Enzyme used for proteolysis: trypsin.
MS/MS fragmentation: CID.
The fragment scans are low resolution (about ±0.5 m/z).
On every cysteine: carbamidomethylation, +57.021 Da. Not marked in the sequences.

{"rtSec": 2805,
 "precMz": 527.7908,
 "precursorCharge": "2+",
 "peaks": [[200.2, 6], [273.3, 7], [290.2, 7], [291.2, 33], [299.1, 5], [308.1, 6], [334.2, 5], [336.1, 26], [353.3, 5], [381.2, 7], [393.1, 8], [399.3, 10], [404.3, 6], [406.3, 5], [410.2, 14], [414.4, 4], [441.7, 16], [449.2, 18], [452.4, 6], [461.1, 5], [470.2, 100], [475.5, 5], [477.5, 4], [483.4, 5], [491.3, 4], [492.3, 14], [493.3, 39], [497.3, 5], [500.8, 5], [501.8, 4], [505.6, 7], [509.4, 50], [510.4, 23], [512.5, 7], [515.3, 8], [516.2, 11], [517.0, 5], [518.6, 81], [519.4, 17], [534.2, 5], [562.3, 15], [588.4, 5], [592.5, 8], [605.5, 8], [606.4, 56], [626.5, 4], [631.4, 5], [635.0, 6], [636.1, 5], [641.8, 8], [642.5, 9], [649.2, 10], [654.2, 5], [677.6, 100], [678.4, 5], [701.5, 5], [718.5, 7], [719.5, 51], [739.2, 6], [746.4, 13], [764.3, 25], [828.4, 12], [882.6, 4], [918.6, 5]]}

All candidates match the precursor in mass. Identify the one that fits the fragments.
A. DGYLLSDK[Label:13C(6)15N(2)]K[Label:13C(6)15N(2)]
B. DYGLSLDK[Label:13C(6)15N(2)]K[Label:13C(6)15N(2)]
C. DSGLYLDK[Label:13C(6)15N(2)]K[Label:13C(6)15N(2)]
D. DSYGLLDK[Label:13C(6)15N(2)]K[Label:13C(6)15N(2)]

A

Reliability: 99%
Peaks accounted for:
291.2,y2
406.3,y3
493.3,y4
606.4,y5
719.5,y6
470.2,y8 2+
336.1,b3
449.2,b4
562.3,b5
649.2,b6
764.3,b7
273.3,y2-H2O
588.4,y5-H2O
701.5,y6-H2O
631.4,b6-H2O
746.4,b7-H2O
308.1,a3
441.7,y7 2+ or b8-H2O 2+
518.6,prec-H2O 2+